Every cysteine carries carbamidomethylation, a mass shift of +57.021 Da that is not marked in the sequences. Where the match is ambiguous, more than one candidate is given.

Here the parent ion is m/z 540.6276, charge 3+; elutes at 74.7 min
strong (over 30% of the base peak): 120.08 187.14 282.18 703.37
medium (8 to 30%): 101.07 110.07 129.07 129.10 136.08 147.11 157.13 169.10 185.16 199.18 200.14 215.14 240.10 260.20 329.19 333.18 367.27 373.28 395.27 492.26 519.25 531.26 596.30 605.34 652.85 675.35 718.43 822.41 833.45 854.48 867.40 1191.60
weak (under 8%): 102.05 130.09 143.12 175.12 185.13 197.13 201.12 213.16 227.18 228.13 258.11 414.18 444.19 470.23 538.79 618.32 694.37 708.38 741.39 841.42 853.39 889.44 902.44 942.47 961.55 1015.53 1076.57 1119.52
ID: TLTLDDKDLLYGPR
Conf.: 99%
Mods: none; Elemental formula: C72H118N18O24; Explained intensity: 43%; Cleavages seen: 11 of 13; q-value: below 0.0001; Neutral mass: 1618.861 Da; Residues the ladder does not order: T1-L2, G12-P13
Fragment matches:
ion	m/z
imm(Y)	136.08
y1	175.12
a2	187.14
b2-H2O	197.13
internal-LL-CO	199.18
b2	215.14
internal-LL	227.18
y3	329.19
y4	492.26
y9++	538.79
y10++	596.30
y5	605.34
y11++	652.85
y12-H2O++	694.37
y12++	703.37
y6	718.43
y7	833.45
b8	902.44
y8	961.55
b9	1015.53
y9	1076.57
y10	1191.60

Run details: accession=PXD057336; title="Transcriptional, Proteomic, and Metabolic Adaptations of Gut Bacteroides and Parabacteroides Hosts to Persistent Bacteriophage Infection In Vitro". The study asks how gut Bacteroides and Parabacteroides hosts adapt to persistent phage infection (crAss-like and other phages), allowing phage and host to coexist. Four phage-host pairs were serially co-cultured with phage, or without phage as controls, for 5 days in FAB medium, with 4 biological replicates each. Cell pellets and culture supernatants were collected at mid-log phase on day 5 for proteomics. Digested with trypsin. Measured on Orbitrap Exploris 480 (HCD).